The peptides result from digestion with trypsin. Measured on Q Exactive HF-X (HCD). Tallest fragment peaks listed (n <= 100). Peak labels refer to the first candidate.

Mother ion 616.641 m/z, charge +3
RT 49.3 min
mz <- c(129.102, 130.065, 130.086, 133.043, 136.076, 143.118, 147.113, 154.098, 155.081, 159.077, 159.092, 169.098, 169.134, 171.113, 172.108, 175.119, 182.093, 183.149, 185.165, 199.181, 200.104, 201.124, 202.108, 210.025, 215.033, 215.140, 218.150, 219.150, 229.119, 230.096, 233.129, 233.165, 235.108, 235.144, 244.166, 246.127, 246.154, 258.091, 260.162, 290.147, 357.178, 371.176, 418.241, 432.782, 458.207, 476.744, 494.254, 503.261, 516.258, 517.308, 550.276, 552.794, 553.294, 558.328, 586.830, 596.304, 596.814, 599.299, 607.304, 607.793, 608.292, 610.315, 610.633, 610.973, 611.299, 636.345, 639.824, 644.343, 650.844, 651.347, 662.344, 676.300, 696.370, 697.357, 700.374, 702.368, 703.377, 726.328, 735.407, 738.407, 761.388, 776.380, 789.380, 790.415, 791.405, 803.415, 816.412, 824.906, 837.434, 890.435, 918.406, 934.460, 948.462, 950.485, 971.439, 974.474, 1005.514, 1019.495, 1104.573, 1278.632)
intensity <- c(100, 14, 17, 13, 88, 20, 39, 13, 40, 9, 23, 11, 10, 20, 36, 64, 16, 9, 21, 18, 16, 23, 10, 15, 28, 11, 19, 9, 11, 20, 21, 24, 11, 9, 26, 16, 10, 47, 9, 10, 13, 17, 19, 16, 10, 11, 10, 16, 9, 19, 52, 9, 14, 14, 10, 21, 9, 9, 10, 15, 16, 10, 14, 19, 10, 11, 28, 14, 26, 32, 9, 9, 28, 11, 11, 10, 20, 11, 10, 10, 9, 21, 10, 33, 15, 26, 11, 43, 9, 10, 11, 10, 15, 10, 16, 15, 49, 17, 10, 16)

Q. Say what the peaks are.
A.
y1: 175.119
y2: 290.147
y3: 418.241
y4: 517.308
y5: 703.377
y6: 790.415
y9: 1005.514
y9^2: 503.261
y10: 1104.573
y10^2: 552.794
y11^2: 596.304
y12: 1278.632
y12^2: 639.824
y13^2: 696.370
y14^2: 776.380
y15^2: 824.906
y15^3: 550.276
b2: 200.104
y9-H2O^2: 494.254
y15-NH3^2: 816.412
b2-H2O: 182.093
b7-H2O: 726.328
a2: 172.108
parent-H2O^3: 610.633
parent-NH3^3: 610.973
int PC(+57.02)I: 371.176
int PC(+57.02)IS: 458.207
Imm-C(cam): 133.043
Imm-W: 159.092

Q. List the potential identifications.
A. QAPC(+57.02)ISSVGGTSWVKDR, high